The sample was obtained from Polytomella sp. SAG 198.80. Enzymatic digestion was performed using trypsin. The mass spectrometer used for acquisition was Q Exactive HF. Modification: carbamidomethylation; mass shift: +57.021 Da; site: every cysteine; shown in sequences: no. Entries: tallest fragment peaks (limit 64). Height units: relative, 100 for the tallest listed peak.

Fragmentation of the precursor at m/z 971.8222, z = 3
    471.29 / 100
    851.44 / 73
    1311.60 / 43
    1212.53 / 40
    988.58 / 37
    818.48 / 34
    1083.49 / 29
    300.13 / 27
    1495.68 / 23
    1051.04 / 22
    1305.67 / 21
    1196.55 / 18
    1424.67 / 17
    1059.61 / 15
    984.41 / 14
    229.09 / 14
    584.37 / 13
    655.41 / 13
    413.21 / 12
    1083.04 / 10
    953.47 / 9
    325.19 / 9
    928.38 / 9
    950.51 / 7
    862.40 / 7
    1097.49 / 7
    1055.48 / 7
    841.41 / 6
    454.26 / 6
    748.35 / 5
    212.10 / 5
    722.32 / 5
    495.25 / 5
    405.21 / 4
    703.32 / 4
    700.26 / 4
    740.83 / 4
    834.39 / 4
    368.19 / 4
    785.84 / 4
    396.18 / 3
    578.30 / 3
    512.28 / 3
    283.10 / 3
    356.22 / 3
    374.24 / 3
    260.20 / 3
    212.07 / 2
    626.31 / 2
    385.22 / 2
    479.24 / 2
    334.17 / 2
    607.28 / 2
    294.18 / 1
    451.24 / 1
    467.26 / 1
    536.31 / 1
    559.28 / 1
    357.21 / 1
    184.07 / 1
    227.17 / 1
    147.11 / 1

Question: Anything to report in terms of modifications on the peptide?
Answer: No modifications to list.

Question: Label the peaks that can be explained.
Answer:
- 471.29: y4
- 988.58: y9
- 818.48: y7
- 300.13: b3
- 1495.68: b14
- 1305.67: y12
- 1059.61: y10
- 229.09: b2
- 584.37: y5
- 655.41: y6
- 413.21: b4
- 953.47: y17-H2O²⁺
- 325.19: IPN internal
- 862.40: b16²⁺
- 454.26: y4-NH3
- 748.35: b14²⁺
- 212.10: PN internal
- 495.25: b5-NH3
- 405.21: AGLY internal
- 396.18: b4-NH3
- 512.28: b5
- 283.10: b3-NH3
- 374.24: y3
- 260.20: y2
- 212.07: b2-NH3
- 385.22: a4
- 334.17: GLY internal
- 357.21: y3-NH3
- 147.11: y1

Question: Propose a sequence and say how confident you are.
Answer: NNAIVGNIGHFDNEIDMAGLYAIPNIK
Est. probability: 0.99